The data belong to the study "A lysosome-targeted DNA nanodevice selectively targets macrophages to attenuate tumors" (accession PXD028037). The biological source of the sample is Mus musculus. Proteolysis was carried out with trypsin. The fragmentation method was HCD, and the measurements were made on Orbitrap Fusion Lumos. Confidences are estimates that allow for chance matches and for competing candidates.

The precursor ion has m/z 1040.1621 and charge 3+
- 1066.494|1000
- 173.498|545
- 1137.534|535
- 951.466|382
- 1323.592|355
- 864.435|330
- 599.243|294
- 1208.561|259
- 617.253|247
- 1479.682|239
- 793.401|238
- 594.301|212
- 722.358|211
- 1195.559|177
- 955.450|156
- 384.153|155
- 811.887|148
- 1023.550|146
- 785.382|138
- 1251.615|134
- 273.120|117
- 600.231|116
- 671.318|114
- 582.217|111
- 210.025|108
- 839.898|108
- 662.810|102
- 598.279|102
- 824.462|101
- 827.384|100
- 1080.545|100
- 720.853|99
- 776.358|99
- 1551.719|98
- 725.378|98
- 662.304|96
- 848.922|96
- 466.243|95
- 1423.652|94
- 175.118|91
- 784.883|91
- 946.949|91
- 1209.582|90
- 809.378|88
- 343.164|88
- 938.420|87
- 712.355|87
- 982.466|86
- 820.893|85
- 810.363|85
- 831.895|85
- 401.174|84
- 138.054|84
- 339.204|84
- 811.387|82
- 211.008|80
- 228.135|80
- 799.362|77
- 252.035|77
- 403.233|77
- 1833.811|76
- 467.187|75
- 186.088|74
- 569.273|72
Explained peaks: y(9) (1066.494), y(10) (1137.534), y(8) (951.466), y(12) (1323.592), y(7) (864.435), b(6)-18 (599.243), y(11) (1208.561), b(6) (617.253), y(14) (1479.682), y(6) (793.401), y(4) (594.301), y(5) (722.358), b(11)-17 (1195.559), b(9) (955.450), b(4)-17 (384.153), b(15)-17^2+ (811.887), b(14)^2+ isotope (785.382), y(23)^2+ (1251.615), b(3) (273.120), b(6)-17 (600.231), b(12)^2+ (671.318), y(16)^2+ (839.898), b(12)-17^2+ (662.810), b(11)-17^2+ (598.279), b(8) (827.384), b(13)^2+ (720.853), b(14)-17 (1551.719), y(12)^2+ (662.304), b(16)^2+ (848.922), y(3) (466.243), y(1) (175.118), b(14)^2+ (784.883), b(18)-18^2+ (946.949), b(8)-18 (809.378), int(AGVD) (343.164), b(9)-17 (938.420), b(19)-18^2+ (982.466), b(8)-17 (810.363), b(4) (401.174), int(PLQ) (339.204), b(15)-18^2+ (811.387), int(VQ) (228.135), int(GQ) (186.088), y(10)^2+ (569.273)
Call: QSGQTDPLQKEEVQAGVDAAN(deam)SAAQQYQR 99%
Modified residues: deamidation on N21
Error: +1.5 ppm
Bond coverage: 21 of 28
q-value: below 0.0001
Precursor neutral mass: 3117.464 Da